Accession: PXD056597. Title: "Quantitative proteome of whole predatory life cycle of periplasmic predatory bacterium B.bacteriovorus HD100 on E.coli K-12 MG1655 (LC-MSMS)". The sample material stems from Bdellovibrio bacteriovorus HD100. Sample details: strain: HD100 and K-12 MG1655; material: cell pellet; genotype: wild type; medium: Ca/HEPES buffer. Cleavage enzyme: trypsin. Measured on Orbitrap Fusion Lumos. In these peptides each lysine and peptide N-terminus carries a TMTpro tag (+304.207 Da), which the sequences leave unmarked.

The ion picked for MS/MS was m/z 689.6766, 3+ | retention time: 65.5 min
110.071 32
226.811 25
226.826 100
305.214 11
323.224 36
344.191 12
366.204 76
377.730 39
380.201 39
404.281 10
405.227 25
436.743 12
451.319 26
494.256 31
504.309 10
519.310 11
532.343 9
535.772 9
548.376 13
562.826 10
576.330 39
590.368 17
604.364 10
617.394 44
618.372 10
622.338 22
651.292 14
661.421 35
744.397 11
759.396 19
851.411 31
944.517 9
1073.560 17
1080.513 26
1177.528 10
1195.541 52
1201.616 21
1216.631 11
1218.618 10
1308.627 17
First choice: TSEHIDTQSIMDMVR 99%
Formula: C79[13C]7H144N22[15N]2O30S2
Theoretical neutral mass: 2066.0097 Da
Precursor error: -0.8 ppm
Share of listed intensity explained: 37%
Cleavages seen: 7 of 14
From protein: Penicillin-binding protein activator LpoB (Bd0220, Q6MR79)
Order not fixed by the main ion series: T1-E3, T7-Q8, S9-I10, M11-D12, M13-R15
What each peak is:
| m/z | ion |
|---|---|
| 405.227 | y3 |
| 651.292 | y5 |
| 851.411 | y7 |
| 1080.513 | y9 |
| 1195.541 | y10 |
| 1308.627 | y11 |
| 622.338 | b3 |
| 759.396 | b4 |
| 380.201 | b4++ |
| 436.743 | b5++ |
| 494.256 | b6++ |
| 1177.528 | y10-H2O |
| 535.772 | b7-H2O++ |
| 110.071 | immonium H |
| 305.214 | intact tag |